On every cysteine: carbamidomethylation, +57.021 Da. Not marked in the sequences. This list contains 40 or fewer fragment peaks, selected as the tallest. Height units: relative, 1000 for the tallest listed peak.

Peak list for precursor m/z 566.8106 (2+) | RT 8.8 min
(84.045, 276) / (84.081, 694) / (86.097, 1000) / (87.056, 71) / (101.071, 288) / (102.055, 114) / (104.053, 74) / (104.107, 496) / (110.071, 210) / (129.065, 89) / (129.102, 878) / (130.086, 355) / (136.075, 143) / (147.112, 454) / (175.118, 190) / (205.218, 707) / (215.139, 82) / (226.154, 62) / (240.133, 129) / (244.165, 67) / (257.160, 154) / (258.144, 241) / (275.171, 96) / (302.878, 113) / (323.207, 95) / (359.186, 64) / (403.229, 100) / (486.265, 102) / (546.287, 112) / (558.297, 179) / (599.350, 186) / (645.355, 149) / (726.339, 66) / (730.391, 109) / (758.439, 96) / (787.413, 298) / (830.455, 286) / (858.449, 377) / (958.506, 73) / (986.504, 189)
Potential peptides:
1. RTEVLMGAQK (secure, 99%)
Modified residues: none; Formula: C47H85N15O15S; Calculated monoisotopic mass: 1131.6070 Da; Share of listed intensity explained: 70%; Bonds covered: 6 of 9; From protein: Laminin subunit beta-2 (Lamb2, Q61292); Location: 1368-1377; Neutral mass: 1131.607 Da
Annotation:
(84.045, 276) (imm(E-H2O)) / (84.081, 694) (imm(K-NH3)) / (86.097, 1000) (imm(L/I)) / (87.056, 71) (n/a) / (101.071, 288) (imm(Q)) / (102.055, 114) (imm(E)) / (104.053, 74) (imm(M)) / (104.107, 496) (n/a) / (110.071, 210) (n/a) / (129.065, 89) (int(GA)) / (129.102, 878) (y1-H2O) / (130.086, 355) (y1-NH3) / (136.075, 143) (n/a) / (147.112, 454) (y1) / (175.118, 190) (n/a) / (205.218, 707) (n/a) / (215.139, 82) (n/a) / (226.154, 62) (n/a) / (240.133, 129) (n/a) / (244.165, 67) (n/a) / (257.160, 154) (y2-H2O) / (258.144, 241) (y2-NH3) / (275.171, 96) (y2) / (302.878, 113) (n/a) / (323.207, 95) (n/a) / (359.186, 64) (n/a) / (403.229, 100) (y4) / (486.265, 102) (b4) / (546.287, 112) (n/a) / (558.297, 179) (p-NH3^2+) / (599.350, 186) (b5) / (645.355, 149) (n/a) / (726.339, 66) (n/a) / (730.391, 109) (b6) / (758.439, 96) (n/a) / (787.413, 298) (b7) / (830.455, 286) (a8) / (858.449, 377) (b8) / (958.506, 73) (y9-H2O) / (986.504, 189) (b9)

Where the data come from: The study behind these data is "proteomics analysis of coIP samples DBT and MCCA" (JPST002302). Sample: Mus musculus. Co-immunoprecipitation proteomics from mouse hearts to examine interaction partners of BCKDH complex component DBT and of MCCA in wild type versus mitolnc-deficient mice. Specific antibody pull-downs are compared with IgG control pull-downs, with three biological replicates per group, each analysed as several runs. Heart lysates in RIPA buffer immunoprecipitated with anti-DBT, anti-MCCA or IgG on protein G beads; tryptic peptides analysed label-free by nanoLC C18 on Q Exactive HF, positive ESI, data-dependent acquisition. The digest was prepared with trypsin. Fragmentation was done with HCD.